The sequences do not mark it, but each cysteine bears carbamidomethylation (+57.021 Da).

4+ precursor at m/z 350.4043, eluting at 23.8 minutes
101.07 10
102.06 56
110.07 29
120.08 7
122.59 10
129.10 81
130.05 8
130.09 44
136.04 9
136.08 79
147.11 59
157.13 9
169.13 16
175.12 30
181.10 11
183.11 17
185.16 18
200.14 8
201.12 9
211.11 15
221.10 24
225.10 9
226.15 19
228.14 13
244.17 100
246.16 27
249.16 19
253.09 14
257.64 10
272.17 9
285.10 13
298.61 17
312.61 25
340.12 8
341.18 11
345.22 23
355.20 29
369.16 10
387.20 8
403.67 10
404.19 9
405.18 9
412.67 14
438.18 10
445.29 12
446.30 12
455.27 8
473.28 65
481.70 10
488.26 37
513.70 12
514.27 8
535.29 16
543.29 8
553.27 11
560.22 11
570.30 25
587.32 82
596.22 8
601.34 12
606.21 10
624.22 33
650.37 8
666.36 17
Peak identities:
147.11 → y1
244.17 → y2
122.59 → y2 2+
285.10 → b2
624.22 → b5
312.61 → b5 2+
369.16 → b6 2+
412.67 → b7 2+
513.70 → b9 2+
129.10 → y1-H2O
130.09 → y1-NH3
226.15 → y2-H2O
355.20 → y3-H2O
221.10 → b2-CH4SO
560.22 → b5-CH4SO
606.21 → b5-H2O
403.67 → b7-H2O 2+
596.22 → a5
340.12 → int(HDS)
102.06 → immonium E
110.07 → immonium H
Best match: M[Oxidation]HDSHLSSDEPK
Assignment confidence: 99%
Other candidates: n/a
Modifications: oxidation on M1
Molecular formula: C56H87N17O23S
Theoretical neutral mass: 1397.5881 Da
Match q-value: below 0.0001
From protein: Excitatory amino acid transporter 2 (Slc1a2, P43006)
Taxon: Mus musculus
Precursor neutral mass: 1397.588 Da
Residues the ladder does not order: M1-H2, D3-H5, S8-D9

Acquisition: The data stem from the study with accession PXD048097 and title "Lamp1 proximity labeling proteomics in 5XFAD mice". Sample organism: Mus musculus. Sample details: treatment: proximity labeling with Lamp1 bait. Enzyme: trypsin. MS/MS on Q Exactive, fragmentation by HCD.